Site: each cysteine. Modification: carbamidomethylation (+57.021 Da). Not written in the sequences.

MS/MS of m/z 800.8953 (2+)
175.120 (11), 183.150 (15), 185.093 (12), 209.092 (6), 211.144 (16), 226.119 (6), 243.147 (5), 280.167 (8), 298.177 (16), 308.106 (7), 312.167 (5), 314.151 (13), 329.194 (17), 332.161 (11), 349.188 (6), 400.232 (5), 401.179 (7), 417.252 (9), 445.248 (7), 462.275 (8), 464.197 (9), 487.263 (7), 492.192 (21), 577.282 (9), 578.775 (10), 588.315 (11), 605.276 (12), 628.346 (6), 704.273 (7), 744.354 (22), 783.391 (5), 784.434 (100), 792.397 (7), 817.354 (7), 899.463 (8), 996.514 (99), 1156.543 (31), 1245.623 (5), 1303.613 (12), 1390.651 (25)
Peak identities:
* 175.120 = y1 +R
* 329.194 = y3 +PG
* 400.232 = y4 +A
* 487.263 = y5 +S
* 588.315 = y6 +T
* 784.434 = y8 +PV
* 899.463 = y9 +D
* 996.514 = y10 +P
* 1156.543 = y11 +C
* 578.775 = y11++
* 1303.613 = y12 +F
* 1390.651 = y13 +S
* 744.354 = y14++ +P
* 211.144 = b2 +LP
* 298.177 = b3 +S
* 445.248 = b4 +F
* 605.276 = b5 +C
* 817.354 = b7 +PD
* 312.167 = y3-NH3
* 280.167 = b3-H2O
* 183.150 = a2
* 417.252 = a4
* 577.282 = a5
* 185.093 = int. PS
* 226.119 = int. APG
* 308.106 = int. FC
* 314.151 = int. PSF-H2O
* 332.161 = int. PSF
* 492.192 = int. PSFC
* 704.273 = int. PSFCPD
Match: LPSFCPDPVTSAPGR, secure
PTMs: only the fixed ones | Chemical formula: C70H109N19O22S | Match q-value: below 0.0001 | From protein: Ubiquitin conjugation factor E4 B (A0A8R2ALX6) | Organism: Bombyx mori

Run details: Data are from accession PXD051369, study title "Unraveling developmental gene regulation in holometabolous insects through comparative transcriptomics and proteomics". The sample is from Bombyx mori. Experimental condition: material: whole animal; time: pupa, day 3 post-pupation; stage: pupa. Peptides were generated by digestion with trypsin. The instrument was Orbitrap Exploris 480, and the fragmentation method was HCD.